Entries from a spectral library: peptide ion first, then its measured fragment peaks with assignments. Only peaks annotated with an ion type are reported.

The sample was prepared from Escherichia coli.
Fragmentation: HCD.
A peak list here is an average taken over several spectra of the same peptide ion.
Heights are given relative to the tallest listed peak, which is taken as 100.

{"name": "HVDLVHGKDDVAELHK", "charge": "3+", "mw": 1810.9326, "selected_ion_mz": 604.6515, "mz": [186.12, 195.09, 209.14, 237.13, 251.15, 266.16, 284.17, 351.19, 352.16, 397.26, 443.75, 465.25, 501.26, 536.32, 556.29, 558.78, 564.31, 597.34, 598.65, 608.31, 624.82, 643.83, 696.41, 701.37, 708.35, 764.89, 779.40, 788.41, 811.43, 837.94, 926.46, 1111.57], "int": [17, 17, 100, 82, 15, 30, 49, 22, 20, 22, 26, 40, 14, 18, 35, 23, 65, 18, 45, 16, 41, 15, 18, 28, 52, 38, 13, 58, 21, 41, 42, 35], "ann": ["int(GK)", "int(HG)", "a2", "b2", "int(LH)", "y2-H2O", "y2", "b6++", "b3", "y3", "b8++", "b4", "b9++", "a5", "y10++", "b10++", "b5", "y5", "prec-H2O+++", "b11++", "y11++", "b12++", "y6", "b6", "b13++", "b14++", "y14-H2O++", "y14++", "y7", "y15++", "y8", "y10"]}
Estimated confidence: very high

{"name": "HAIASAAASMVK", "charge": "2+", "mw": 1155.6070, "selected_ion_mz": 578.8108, "mz": [84.08, 86.10, 104.05, 110.07, 129.10, 130.09, 147.11, 181.11, 209.10, 246.18, 304.18, 322.19, 464.25, 569.81, 762.39, 764.40, 835.43, 948.52, 1019.56], "int": [42, 94, 19, 100, 88, 30, 47, 29, 63, 15, 18, 10, 7, 16, 8, 6, 11, 14, 8], "ann": ["imm K-NH3", "imm L/I", "imm M", "imm H", "y1-H2O", "y1-NH3", "y1", "a2", "b2", "y2", "b3-H2O", "b3", "y4", "prec-H2O++", "b9-H2O", "y8", "y9", "y10", "y11"]}
Estimated confidence: very high

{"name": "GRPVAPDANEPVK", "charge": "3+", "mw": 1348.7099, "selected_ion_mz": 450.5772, "mz": [102.06, 129.10, 130.09, 147.11, 169.13, 185.09, 186.09, 187.07, 197.10, 197.13, 213.09, 214.13, 227.10, 343.23, 382.26, 410.25, 453.29, 481.29, 586.32, 657.36, 693.37, 772.38, 869.44], "int": [11, 51, 30, 51, 25, 10, 8, 3, 14, 17, 39, 20, 3, 44, 17, 45, 62, 100, 11, 26, 13, 41, 15], "ann": ["imm E", "y1-H2O", "y1-NH3", "y1", "int(PV-CO)", "int(PD-CO)", "int(AN)", "int(DA)", "b2-NH3", "int(PV)", "int(PD)", "b2", "int(EP)", "y3", "a4", "b4", "a5", "b5", "y5", "y6", "b7", "y7", "y8"]}
Estimated confidence: very high

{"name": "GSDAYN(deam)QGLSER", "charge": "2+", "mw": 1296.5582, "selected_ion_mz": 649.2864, "mz": [117.07, 127.05, 136.08, 145.06, 175.12, 242.08, 260.09, 303.13, 331.13, 391.20, 504.28, 561.30, 672.33, 689.35, 787.35, 804.38, 967.45, 1038.47, 1153.52], "int": [9, 23, 85, 17, 44, 60, 74, 31, 32, 51, 9, 66, 28, 68, 7, 100, 88, 23, 8], "ann": ["a2", "b2-H2O", "imm Y", "b2", "y1", "b3-H2O", "b3", "a4", "b4", "y3", "y4", "y5", "y6-NH3", "y6", "y7-NH3", "y7", "y8", "y9", "y10"]}
Estimated confidence: very high

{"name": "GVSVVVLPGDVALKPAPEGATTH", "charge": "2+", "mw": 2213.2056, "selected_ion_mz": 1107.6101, "mz": [129.10, 156.08, 226.12, 244.13, 257.12, 268.17, 270.11, 297.19, 325.19, 343.20, 367.23, 414.27, 424.26, 440.21, 442.27, 486.23, 513.34, 523.33, 541.33, 654.42, 712.33, 780.91, 837.45, 880.42, 1008.51, 1121.59, 1192.63, 1463.75, 1560.80, 1673.89], "int": [10, 18, 12, 10, 14, 12, 10, 11, 55, 25, 16, 11, 49, 11, 40, 9, 10, 17, 19, 9, 29, 21, 12, 70, 21, 12, 9, 9, 100, 16], "ann": ["a2", "y1", "b3-H2O", "b3", "y2", "int(LPG)", "int(PGD)", "int(KPA)", "b4-H2O", "b4", "int(VLPG)", "a5", "b5-H2O", "int(PGDVA)", "b5", "y5", "a6", "b6-H2O", "b6", "b7", "y7", "y16++", "y17++", "y9", "y10", "y11", "y12", "y15", "y16", "y17"]}
Estimated confidence: very high